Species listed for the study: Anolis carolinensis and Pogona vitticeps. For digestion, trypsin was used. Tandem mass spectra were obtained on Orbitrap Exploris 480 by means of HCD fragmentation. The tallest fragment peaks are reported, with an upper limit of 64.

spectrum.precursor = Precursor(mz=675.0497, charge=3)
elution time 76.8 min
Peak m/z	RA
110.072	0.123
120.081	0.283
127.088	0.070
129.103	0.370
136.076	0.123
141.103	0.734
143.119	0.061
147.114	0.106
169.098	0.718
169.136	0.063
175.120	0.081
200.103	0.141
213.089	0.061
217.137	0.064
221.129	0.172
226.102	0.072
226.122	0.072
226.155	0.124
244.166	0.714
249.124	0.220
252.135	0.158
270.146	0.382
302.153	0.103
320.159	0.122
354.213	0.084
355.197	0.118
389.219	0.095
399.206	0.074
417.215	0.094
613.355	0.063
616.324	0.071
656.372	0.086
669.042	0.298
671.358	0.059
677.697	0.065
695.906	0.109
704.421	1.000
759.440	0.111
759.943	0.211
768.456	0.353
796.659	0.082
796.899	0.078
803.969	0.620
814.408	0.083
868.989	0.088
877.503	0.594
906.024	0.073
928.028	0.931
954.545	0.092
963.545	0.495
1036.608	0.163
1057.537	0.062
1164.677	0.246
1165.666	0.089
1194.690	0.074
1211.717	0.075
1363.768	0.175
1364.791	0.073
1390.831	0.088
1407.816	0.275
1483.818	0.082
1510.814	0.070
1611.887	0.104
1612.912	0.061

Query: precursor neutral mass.
It comes to 2022.127 Da, via (m/z − 1.00728) × 3.

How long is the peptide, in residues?
It has 18 residues.

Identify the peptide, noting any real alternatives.
PATFAQPVTIREIVQQPK - secure

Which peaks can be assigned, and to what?
120.081 Imm-F | 129.103 y(1)-18 | 141.103 a(2) | 147.114 y(1) | 169.098 b(2) | 200.103 AQ internal | 221.129 TF-28 internal | 226.155 y(2)-18 | 244.166 y(2) | 249.124 TF internal | 252.135 b(3)-18 | 270.146 b(3) | 302.153 ATF-18 internal | 320.159 ATF internal | 354.213 y(3)-18 | 355.197 y(3)-17 | 389.219 a(4) | 399.206 b(4)-18 | 417.215 b(4) | 669.042 prec-18(3+) | 695.906 y(12)-17(2+) | 704.421 y(12)(2+) | 759.440 y(13)-18(2+) | 759.943 y(13)-17(2+) | 768.456 y(13)(2+) | 803.969 y(14)(2+) | 868.989 y(15)-17(2+) | 877.503 y(15)(2+) | 928.028 y(16)(2+) | 954.545 y(17)-18(2+) | 963.545 y(17)(2+) | 1194.690 y(10)-17 | 1211.717 y(10)

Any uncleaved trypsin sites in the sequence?
n = 1; after R11.

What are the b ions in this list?
b2, b3 and b4.